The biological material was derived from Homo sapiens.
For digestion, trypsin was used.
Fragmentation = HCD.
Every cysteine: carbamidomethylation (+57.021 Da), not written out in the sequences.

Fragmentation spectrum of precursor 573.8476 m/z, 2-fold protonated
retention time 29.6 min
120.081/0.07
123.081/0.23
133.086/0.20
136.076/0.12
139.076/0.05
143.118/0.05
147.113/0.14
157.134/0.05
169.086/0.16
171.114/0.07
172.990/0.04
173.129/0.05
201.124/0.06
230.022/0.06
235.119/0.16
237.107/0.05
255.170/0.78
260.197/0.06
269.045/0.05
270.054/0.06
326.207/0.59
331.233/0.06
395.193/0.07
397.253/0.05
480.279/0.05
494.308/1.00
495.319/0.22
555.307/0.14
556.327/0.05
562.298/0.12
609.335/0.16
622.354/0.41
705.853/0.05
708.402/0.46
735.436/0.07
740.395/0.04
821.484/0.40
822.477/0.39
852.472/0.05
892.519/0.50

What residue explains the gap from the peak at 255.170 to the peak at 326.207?
For a gap of 71.037, the match is alanine (A), with residue mass 71.037.

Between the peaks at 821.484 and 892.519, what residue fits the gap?
The separation is 71.035, consistent with alanine (A) at residue mass 71.037.

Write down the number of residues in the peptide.
It contains 10 residues.

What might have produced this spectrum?
[Acetyl]-LVAIVDPHIK [0.99]

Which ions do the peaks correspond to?
143.118 int VA-CO, 147.113 y1+, 171.114 int VA, 235.119 int PH, 255.170 b2+, 260.197 y2+, 326.207 b3+, 397.253 y3+, 494.308 y4+, 609.335 y5+, 708.402 y6+, 821.484 y7+, 892.519 y8+

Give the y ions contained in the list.
y1, y2, y3, y4, y5, y6, y7 and y8.

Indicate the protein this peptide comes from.
Neutral alpha-glucosidase AB (GANAB, Q14697), residues 463 to 472.

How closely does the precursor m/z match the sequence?
m/z (calc) = 573.8477; error = -0.2 ppm.